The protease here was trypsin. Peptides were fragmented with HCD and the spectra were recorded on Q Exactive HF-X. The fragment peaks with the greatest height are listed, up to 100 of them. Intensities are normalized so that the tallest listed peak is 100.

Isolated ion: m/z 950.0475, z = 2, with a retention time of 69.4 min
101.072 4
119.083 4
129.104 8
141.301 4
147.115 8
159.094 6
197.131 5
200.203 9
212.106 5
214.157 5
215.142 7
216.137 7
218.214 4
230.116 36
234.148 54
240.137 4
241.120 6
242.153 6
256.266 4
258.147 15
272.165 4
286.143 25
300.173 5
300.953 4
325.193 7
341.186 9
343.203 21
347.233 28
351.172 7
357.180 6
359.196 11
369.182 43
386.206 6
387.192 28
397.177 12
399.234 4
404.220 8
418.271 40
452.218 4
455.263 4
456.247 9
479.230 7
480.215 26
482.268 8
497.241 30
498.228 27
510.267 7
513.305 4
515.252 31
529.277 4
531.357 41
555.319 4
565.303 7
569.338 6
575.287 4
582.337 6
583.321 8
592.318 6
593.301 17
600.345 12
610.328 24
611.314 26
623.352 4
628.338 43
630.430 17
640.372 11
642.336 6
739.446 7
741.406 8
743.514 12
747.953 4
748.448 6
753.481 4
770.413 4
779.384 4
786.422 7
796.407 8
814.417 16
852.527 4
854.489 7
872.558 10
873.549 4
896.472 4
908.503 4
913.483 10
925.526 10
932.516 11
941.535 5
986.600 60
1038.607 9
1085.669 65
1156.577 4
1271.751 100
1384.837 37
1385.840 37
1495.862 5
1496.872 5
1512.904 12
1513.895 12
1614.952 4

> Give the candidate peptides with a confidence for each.
N(deam)GLTQLWVNELVLAISK
Confidence: high
Also possible: -

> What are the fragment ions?
1271.751 y11, 1085.669 y10, 986.600 y9, 234.148 y2, 628.338 b6, 369.182 b4-H2O, 531.357 y5, 418.271 y4, 1385.840 y12 13C, 1384.837 y12, 230.116 int. TQ, 515.252 b5, 497.241 b5-H2O, 387.192 b4, 347.233 y3, 498.228 b5-NH3, 611.314 b6-NH3, 286.143 b3, 610.328 b6-H2O, 343.203 int. LTQ, 630.430 y6, 814.417 b7, 258.147 a3, 600.345 a6, 1513.895 y13 13C, 743.514 y7, 1512.904 y13, 359.196 a4, 913.483 b8, 872.558 y8, 129.104 y1-H2O, 147.115 y1, 796.407 b7-H2O, 215.142 int. LT, 325.193 int. LTQ-H2O, 786.422 a7, 216.137 y2-H2O, 159.094 immonium W, 357.180 int. NEL, 242.153 int. QL, 197.131 int. LT-H2O, 1496.872 y13-NH3 13C, 214.157 int. QL-CO, 941.535 precursor-NH3(2+), 212.106 int. TQ-H2O, 300.173 int. LW, 1495.862 y13-NH3, 747.953 y13-H2O(2+), 1156.577 b10, 101.072 immonium Q, 272.165 int. GLT